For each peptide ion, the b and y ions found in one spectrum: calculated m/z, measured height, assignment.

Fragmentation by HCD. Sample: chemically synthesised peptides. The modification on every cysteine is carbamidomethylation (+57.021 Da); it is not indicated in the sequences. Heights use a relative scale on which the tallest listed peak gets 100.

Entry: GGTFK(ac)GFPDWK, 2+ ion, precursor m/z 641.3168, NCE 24
147.113 17 y1
216.098 10 b3
333.192 43 y2
363.166 6 b4
448.219 6 y3
460.237 10 y7^2
533.272 19 b5
533.771 33 y8^2
545.272 83 y4
584.295 14 y9^2
590.293 5 b6
612.806 2 y10^2
692.340 15 y5
737.362 16 b7
749.362 100 y6
834.414 2 b8
919.467 44 y7
949.441 7 b9
1066.536 11 y8
1135.521 5 b10

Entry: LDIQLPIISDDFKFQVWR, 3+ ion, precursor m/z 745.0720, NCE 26
175.119 1 y1
229.118 9 b2
342.202 6 b3
470.261 15 b4
505.782 1 y7^2
583.345 11 b5
664.325 4 y10^2
720.867 6 y11^2
735.394 3 y5
777.409 2 y12^2
825.936 100 y13^2
882.478 34 y14^2
946.507 17 y15^2
1003.049 7 y16^2
1010.557 1 y7
1060.562 6 y17^2
1327.643 2 y10

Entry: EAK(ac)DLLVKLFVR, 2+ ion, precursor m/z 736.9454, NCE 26
175.119 26 y1
274.187 10 y2
371.193 35 b3
421.256 36 y3
486.219 16 b4
494.339 16 y8^2
534.340 42 y4
551.853 11 y9^2
599.304 24 b5
636.906 100 y10^2
662.435 75 y5
672.424 45 y11^2
712.388 28 b6
761.503 91 y6
811.456 22 b7
874.587 74 y7
987.671 50 y8
1052.635 16 b9
1102.698 85 y9
1272.804 12 y10
1298.772 7 b11

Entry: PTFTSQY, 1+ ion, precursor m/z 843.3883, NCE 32
182.081 3 y1
199.108 100 b2
310.140 42 y2
346.176 76 b3
397.172 24 y3
447.224 76 b4
498.219 40 y4
534.256 32 b5
645.288 16 y5
662.314 26 b6
746.336 5 y6

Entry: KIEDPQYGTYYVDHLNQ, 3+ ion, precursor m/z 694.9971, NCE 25
147.076 100 y1
261.119 13 y2
466.230 17 b8^2
486.256 24 b4
511.262 12 y4
516.753 30 b9^2
526.246 13 y8^2
598.285 16 b10^2
626.289 12 y5
679.817 17 b11^2
711.367 54 b6
725.358 34 y6
855.394 19 b14^2
888.421 59 y7
911.936 18 b15^2
931.452 14 b8
968.957 57 b16^2
1032.500 25 b9
1051.484 19 y8

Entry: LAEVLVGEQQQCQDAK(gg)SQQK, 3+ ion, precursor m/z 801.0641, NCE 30
147.113 6 y1
185.128 74 b2
275.171 14 y2
314.171 100 b3
402.222 1 y6^2
403.230 9 y3
413.239 65 b4
490.262 69 y4
526.324 31 b5
603.780 5 y9^2
625.392 10 b6
667.810 4 y10^2
682.413 2 b7
731.839 8 y11^2
732.400 25 y5
795.868 15 y12^2
803.437 27 y6
860.389 10 y13^2
888.900 100 y14^2
918.464 30 y7
938.434 82 y15^2
994.976 54 y16^2
1044.511 15 y17^2
1046.522 18 y8
1109.032 5 y18^2
1144.550 4 y19^2
1206.553 37 y9
1334.612 17 y10
1462.670 7 y11
1590.729 2 y12
1776.793 3 y14

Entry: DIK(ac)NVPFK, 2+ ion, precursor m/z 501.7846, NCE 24
147.113 8 y1
229.118 22 b2
294.181 2 y2
387.729 26 y6^2
391.234 49 y3
399.224 16 b3
444.271 15 y7^2
490.302 10 y4
513.267 6 b4
604.345 38 y5
612.335 17 b5
774.451 100 y6